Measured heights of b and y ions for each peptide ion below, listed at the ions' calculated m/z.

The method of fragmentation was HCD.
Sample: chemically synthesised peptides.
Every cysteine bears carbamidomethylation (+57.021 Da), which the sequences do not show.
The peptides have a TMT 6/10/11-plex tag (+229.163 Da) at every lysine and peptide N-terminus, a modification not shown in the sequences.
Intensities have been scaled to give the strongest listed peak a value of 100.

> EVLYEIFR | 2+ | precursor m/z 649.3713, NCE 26
175.119=64.0 y1
322.187=4.0 y2
359.213=37.0 b1
435.271=54.0 y3
458.281=23.0 b2
571.365=22.0 b3
727.377=15.0 y5
734.429=19.0 b4
840.461=23.0 y6
863.471=100.0 b5
939.530=31.0 y7
976.555=59.0 b6
1123.624=45.0 b7

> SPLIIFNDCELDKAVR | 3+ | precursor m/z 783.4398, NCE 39
175.119=48.0 y1
274.187=5.0 y2
317.202=86.0 b1
345.224=11.0 y3
351.745=100.0 y4²⁺
409.258=5.0 y5²⁺
414.255=2.0 b2
465.800=17.0 y6²⁺
527.339=51.0 b3
530.322=4.0 y7²⁺
610.337=73.0 y8²⁺
640.423=80.0 b4
667.850=5.0 y9²⁺
702.482=23.0 y4
724.872=7.0 y10²⁺
753.507=38.0 b5
798.406=15.0 y11²⁺
817.509=6.0 y5
854.948=16.0 y12²⁺
900.576=9.0 b6
911.490=10.0 y13²⁺
930.593=6.0 y6
968.032=2.0 y14²⁺
1002.547=3.0 b13²⁺
1014.619=3.0 b7
1016.559=24.0 y15²⁺
1038.066=4.0 b14²⁺
1059.636=4.0 y7
1087.600=9.0 b15²⁺
1129.646=9.0 b8
1219.667=6.0 y8
1334.694=3.0 y9
1418.719=2.0 b10
1448.736=4.0 y10
1595.805=4.0 y11
1646.830=1.0 b12
1708.889=1.0 y12

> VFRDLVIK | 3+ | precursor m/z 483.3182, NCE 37
245.184=2.0 y2²⁺
316.708=14.0 b3²⁺
329.239=19.0 b1
374.221=54.0 b4²⁺
376.276=81.0 y1
430.763=9.0 b5²⁺
476.307=13.0 b2
480.297=12.0 b6²⁺
486.824=2.0 y6²⁺
489.360=100.0 y2
536.839=5.0 b7²⁺
560.358=5.0 y7²⁺
588.428=28.0 y3
632.408=2.0 b3
701.512=14.0 y4
747.435=3.0 b4
816.539=7.0 y5
860.519=2.0 b5
959.588=4.0 b6
1072.672=2.0 b7

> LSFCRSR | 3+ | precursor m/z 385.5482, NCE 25
175.119=43.0 y1
209.630=6.0 y3²⁺
262.151=34.0 y2
289.645=6.0 y4²⁺
343.254=30.0 b1
363.179=6.0 y5²⁺
406.695=20.0 y6²⁺
418.252=4.0 y3
430.286=100.0 b2
447.247=31.0 b5²⁺
490.763=30.0 b6²⁺
577.355=45.0 b3
737.385=7.0 b4

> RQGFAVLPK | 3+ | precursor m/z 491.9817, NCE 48
193.639=6.0 b1²⁺
237.168=21.0 y2²⁺
257.669=4.0 b2²⁺
286.179=18.0 b3²⁺
359.714=37.0 b4²⁺
376.276=85.0 y1
386.271=17.0 b1
395.232=46.0 b5²⁺
444.766=11.0 b6²⁺
473.328=100.0 y2
514.330=1.0 b2
571.351=5.0 b3
586.413=5.0 y3
718.420=14.0 b4
789.457=21.0 b5
888.525=6.0 b6

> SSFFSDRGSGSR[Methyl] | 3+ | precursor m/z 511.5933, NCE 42
189.135=66.0 y1
317.175=91.0 y6²⁺
333.188=14.0 y3
374.688=7.0 y7²⁺
404.234=72.0 b2
420.220=21.0 y4
477.242=75.0 y5
491.739=8.0 y9²⁺
528.769=6.0 b7²⁺
551.303=100.0 b3
565.273=11.0 y10²⁺
608.789=14.0 y11²⁺
629.307=12.0 b10²⁺
672.823=11.0 b11²⁺
698.371=25.0 b4
785.403=7.0 b5
900.430=17.0 b6

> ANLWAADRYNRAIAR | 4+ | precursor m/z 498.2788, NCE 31
175.119=12.5 y1
340.533=100.0 y8³⁺
415.250=62.5 b2
430.277=25.0 y4
432.246=12.5 y7²⁺
510.297=12.5 y8²⁺
520.946=25.0 b11³⁺
528.334=100.0 b3
564.312=12.5 b8²⁺
605.999=12.5 b14³⁺
714.414=12.5 b4
971.515=12.5 b7

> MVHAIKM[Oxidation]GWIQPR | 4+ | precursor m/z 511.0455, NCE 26
299.173=100.0 b3²⁺
334.691=75.0 b4²⁺
380.244=50.0 b6³⁺
429.256=25.0 b7³⁺
460.279=25.0 b2
510.289=25.0 b9³⁺
513.314=50.0 y4
597.338=25.0 b3
630.858=75.0 y8²⁺
687.400=50.0 y9²⁺
722.918=50.0 y10²⁺

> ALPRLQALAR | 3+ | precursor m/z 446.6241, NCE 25
175.119=43.0 y1
246.156=5.0 y2
301.207=9.0 b1
334.226=32.0 b4²⁺
336.214=3.0 y6²⁺
359.240=12.0 y3
390.768=3.0 b5²⁺
414.291=32.0 b2
430.277=26.0 y4
454.798=11.0 b6²⁺
462.791=7.0 y8²⁺
490.316=23.0 b7²⁺
519.333=11.0 y9²⁺
546.858=50.0 b8²⁺
558.336=23.0 y5
582.377=100.0 b9²⁺
671.420=27.0 y6

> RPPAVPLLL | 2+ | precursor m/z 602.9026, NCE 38
132.102=4.0 y1
245.186=22.0 y2
326.211=11.0 b4²⁺
358.270=1.0 y3
375.745=28.0 b5²⁺
386.271=18.0 b1
424.271=93.0 b6²⁺
455.323=10.0 y4
480.813=100.0 b7²⁺
537.355=38.0 b8²⁺
651.414=6.0 b4
722.481=17.0 y7
750.482=20.0 b5
819.534=2.0 y8
960.619=14.0 b7
1073.703=2.0 b8

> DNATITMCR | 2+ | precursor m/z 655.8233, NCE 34
175.119=100.0 y1
335.150=15.0 y2
345.197=87.0 b1
459.240=25.0 b2
466.190=10.0 y3
530.277=33.0 b3
567.238=21.0 y4
631.325=75.0 b4
680.322=18.0 y5
744.409=59.0 b5
781.370=18.0 y6
845.457=53.0 b6
852.407=18.0 y7
966.450=44.0 y8
976.497=17.0 b7
1136.528=15.0 b8